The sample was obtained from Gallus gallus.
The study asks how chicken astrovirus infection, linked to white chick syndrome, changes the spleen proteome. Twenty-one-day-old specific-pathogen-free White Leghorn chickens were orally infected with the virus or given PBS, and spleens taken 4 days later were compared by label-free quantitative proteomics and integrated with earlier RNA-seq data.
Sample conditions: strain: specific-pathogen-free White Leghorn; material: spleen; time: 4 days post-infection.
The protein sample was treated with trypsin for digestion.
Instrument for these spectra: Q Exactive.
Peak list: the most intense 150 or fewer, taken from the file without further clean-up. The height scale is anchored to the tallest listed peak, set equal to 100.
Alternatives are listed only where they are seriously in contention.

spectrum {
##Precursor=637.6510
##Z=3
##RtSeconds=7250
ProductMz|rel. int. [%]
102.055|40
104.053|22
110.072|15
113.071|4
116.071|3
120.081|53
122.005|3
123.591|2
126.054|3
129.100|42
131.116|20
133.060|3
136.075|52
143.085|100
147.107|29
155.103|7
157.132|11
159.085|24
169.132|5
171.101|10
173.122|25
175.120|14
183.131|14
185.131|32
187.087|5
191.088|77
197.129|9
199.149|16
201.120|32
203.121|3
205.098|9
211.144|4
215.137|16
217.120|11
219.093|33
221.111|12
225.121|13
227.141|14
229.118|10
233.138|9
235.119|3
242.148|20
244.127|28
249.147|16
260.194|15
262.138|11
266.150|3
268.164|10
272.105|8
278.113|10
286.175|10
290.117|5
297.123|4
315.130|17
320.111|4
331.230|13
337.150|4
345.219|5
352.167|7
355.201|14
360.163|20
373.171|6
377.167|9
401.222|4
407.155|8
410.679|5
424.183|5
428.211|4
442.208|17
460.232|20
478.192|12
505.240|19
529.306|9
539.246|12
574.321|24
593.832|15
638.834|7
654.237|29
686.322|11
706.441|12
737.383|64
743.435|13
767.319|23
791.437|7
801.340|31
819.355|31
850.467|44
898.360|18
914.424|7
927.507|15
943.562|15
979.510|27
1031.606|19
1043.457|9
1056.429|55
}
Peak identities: 260.19 = y2 +LK, 331.23 = y3 +A, 574.32 = y5 +NE, 737.38 = y6 +Y, 850.47 = y7 +L, 979.51 = y8 +E, 373.17 = b3 +EDK, 187.09 = b3²⁺, 819.36 = b7, 539.25 = b5-H2O, 686.32 = b6-H2O, 801.34 = b7-H2O, 914.42 = b8-H2O, 1043.46 = b9-H2O, 102.06 = a1, 315.13 = int(NEA), 407.16 = int(YNE), 428.21 = int(DKSP), 478.19 = int(YNEA), 120.08 = imm F, 136.08 = imm Y
Sequences that fit:
1. EDKSPFDLELYNEALK (99%)
Modified residues: none; Elemental formula: C86H131N19O30; Calculated monoisotopic mass: 1909.9309 Da; Precursor mass error: +0.1 ppm; Protein's organism: Gallus gallus; Precursor neutral mass: 1909.931 Da; Stretches of unproven order: E1-K3, S4-D7, N12-E13, L15-K16